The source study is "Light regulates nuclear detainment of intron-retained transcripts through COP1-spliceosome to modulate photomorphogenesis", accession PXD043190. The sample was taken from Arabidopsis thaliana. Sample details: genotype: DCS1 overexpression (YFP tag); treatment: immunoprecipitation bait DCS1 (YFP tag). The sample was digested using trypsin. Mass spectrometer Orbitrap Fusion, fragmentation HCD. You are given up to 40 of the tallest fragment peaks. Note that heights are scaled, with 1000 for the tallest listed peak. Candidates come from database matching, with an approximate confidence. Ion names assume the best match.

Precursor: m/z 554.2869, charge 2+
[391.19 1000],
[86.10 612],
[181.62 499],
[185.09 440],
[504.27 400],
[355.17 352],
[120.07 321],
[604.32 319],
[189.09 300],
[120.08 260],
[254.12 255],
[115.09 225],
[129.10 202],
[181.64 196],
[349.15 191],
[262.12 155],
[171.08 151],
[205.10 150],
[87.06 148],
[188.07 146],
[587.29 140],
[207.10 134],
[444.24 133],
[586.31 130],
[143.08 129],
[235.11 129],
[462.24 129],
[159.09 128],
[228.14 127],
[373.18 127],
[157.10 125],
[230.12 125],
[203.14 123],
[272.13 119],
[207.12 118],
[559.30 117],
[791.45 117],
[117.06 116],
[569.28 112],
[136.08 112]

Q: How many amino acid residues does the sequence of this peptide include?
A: 11 residues long.

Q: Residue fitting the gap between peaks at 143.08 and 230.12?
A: Observed 87.04, residue mass 87.03, matched to serine (S).

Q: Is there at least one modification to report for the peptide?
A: No reportable modification.

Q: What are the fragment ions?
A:
y(1) +T 120.07
y(2) +S 207.10
y(4) +PS 391.19
y(5) +I 504.27
b(2) +AA 143.08
b(3) +S 230.12
b(6) +FNI 604.32
y(2)-H2O 189.09
y(4)-H2O 373.18
b(6)-H2O 586.31
b(6)-NH3 587.29
a(2) 115.09
int(PS-CO) 157.10
int(PS) 185.09
int(SF-CO) 207.12
int(NI) 228.14
int(SF) 235.11
int(PSS-H2O) 254.12
int(FN) 262.12
int(PSS) 272.13
int(SFN) 349.15
int(SFNI) 462.24
imm L/I 86.10
imm N 87.06
imm F 120.08

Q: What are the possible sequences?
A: AASFNIIPSST (confidence 0.99)

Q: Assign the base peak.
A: m/z 391.19 is assigned as y(4), that is, the last 4 residues (PSST), charge 1+.

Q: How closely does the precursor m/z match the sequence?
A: Compared with the calculated m/z (554.2877), the error amounts to -1.4 ppm.